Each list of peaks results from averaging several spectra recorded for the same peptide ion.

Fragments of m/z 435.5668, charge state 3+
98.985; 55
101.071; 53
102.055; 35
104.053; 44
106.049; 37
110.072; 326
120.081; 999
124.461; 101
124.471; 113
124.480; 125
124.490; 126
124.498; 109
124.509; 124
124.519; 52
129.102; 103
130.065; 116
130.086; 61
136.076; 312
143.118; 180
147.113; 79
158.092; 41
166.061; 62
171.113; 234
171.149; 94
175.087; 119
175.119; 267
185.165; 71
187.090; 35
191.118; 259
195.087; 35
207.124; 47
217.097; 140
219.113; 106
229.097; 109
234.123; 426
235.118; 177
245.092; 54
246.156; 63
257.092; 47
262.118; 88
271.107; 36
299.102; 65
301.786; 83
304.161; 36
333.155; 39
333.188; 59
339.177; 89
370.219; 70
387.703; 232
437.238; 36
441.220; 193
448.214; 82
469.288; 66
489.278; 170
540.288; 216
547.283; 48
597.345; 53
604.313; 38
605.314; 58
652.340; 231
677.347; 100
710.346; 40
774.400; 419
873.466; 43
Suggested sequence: NFAVVPHVHER
Posterior probability: 0.99
Competing matches: nothing close
Calculated monoisotopic mass: 1303.6786 Da
Intensity explained: 57%
Backbone bonds with an ion: 9 of 10
Source protein: Cytochrome bo(3) ubiquinol oxidase subunit 1 (cyoB, P0ABI8)
Position in protein: 551-561
Taxon: Escherichia coli
Order not fixed by the main ion series: N1-F2
Ions assigned:
98.985; 55 [unassigned]
101.071; 53 [unassigned]
102.055; 35 [imm E]
104.053; 44 [unassigned]
106.049; 37 [unassigned]
110.072; 326 [imm H]
120.081; 999 [imm F]
124.461; 101 [unassigned]
124.471; 113 [unassigned]
124.480; 125 [unassigned]
124.490; 126 [unassigned]
124.498; 109 [unassigned]
124.509; 124 [unassigned]
124.519; 52 [unassigned]
129.102; 103 [unassigned]
130.065; 116 [unassigned]
130.086; 61 [unassigned]
136.076; 312 [unassigned]
143.118; 180 [internal-AV-CO]
147.113; 79 [unassigned]
158.092; 41 [y1-NH3]
166.061; 62 [unassigned]
171.113; 234 [internal-AV]
171.149; 94 [unassigned]
175.087; 119 [unassigned]
175.119; 267 [y1]
185.165; 71 [unassigned]
187.090; 35 [unassigned]
191.118; 259 [internal-FA-CO]
195.087; 35 [unassigned]
207.124; 47 [internal-PH-CO]
217.097; 140 [unassigned]
219.113; 106 [internal-FA]
229.097; 109 [unassigned]
234.123; 426 [a2]
235.118; 177 [internal-PH]
245.092; 54 [b2-NH3]
246.156; 63 [unassigned]
257.092; 47 [unassigned]
262.118; 88 [b2]
271.107; 36 [unassigned]
299.102; 65 [unassigned]
301.786; 83 [unassigned]
304.161; 36 [y2]
333.155; 39 [b3]
333.188; 59 [unassigned]
339.177; 89 [y5++]
370.219; 70 [unassigned]
387.703; 232 [y6++]
437.238; 36 [y7++]
441.220; 193 [y3]
448.214; 82 [unassigned]
469.288; 66 [unassigned]
489.278; 170 [unassigned]
540.288; 216 [y4]
547.283; 48 [unassigned]
597.345; 53 [unassigned]
604.313; 38 [unassigned]
605.314; 58 [unassigned]
652.340; 231 [unassigned]
677.347; 100 [y5]
710.346; 40 [unassigned]
774.400; 419 [y6]
873.466; 43 [y7]

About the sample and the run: Source organism: Escherichia coli. How were the ions fragmented? By HCD.